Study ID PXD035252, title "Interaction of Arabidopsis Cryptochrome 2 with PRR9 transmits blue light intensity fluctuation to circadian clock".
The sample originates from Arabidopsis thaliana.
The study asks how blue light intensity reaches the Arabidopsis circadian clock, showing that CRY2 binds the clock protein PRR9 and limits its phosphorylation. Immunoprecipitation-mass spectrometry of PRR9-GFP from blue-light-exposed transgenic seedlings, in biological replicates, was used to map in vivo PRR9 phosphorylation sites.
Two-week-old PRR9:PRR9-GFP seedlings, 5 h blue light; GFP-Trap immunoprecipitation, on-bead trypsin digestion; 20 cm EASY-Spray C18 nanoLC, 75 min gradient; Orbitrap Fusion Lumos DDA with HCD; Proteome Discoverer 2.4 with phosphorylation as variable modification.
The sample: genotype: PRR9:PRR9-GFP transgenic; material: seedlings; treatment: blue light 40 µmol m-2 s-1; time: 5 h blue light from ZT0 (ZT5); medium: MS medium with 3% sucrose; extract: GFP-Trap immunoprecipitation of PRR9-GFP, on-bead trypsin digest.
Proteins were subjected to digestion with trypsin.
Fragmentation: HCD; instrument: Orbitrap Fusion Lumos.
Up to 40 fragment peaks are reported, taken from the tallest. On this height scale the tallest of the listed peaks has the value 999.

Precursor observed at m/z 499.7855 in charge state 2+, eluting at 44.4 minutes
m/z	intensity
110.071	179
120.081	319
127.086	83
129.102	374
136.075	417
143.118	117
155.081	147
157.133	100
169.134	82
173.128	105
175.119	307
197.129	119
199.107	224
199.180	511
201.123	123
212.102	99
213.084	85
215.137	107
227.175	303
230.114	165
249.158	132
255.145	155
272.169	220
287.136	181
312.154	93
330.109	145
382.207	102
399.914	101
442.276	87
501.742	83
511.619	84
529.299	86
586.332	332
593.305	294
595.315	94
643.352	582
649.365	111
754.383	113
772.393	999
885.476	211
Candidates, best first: {"ILEGGSGIPR": "99%"}
Precursor mass error: +0.8 ppm
Order not shown by the fragments: G5-S6, G7-I8
Ion assignments: y8 772.39; y7 643.35; a2 199.18; y6 586.33; y1 175.12; b2 227.18; y2 272.17; y9 885.48; y2-NH3 255.15; y8-H2O 754.38; y4 442.28